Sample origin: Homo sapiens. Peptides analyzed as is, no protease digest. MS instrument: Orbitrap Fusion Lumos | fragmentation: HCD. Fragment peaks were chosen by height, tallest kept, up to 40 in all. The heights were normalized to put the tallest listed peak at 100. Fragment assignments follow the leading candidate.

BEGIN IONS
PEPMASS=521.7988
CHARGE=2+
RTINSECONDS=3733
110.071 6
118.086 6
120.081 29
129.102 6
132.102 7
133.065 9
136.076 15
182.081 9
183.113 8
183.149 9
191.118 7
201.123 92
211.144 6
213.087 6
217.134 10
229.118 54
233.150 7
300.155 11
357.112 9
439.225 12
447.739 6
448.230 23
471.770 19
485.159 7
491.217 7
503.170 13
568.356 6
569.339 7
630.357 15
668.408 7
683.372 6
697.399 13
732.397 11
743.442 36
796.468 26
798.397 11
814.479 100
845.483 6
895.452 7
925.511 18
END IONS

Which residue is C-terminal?
Valine [V].

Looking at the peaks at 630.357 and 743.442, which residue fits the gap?
The distance between the peaks is 113.085, which fits the residue mass of leucine or isoleucine (L/I), 113.084.

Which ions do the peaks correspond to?
  118.09 y1 +V
  630.36 y5
  743.44 y6 +L
  814.48 y7 +A
  229.12 b2 +DL
  300.16 b3 +A
  569.34 b5 +LR
  668.41 b6 +V
  796.47 b7 +Q
  925.51 b8 +E
  201.12 a2

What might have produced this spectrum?
- DLALRVQEV - 99%

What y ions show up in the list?
y1, y5, y6 and y7.

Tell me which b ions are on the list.
b2, b3, b5, b6, b7 and b8.

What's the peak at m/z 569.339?
mz=569.339; ion=b5; description=the first 5 residues (DLALR), charge 1+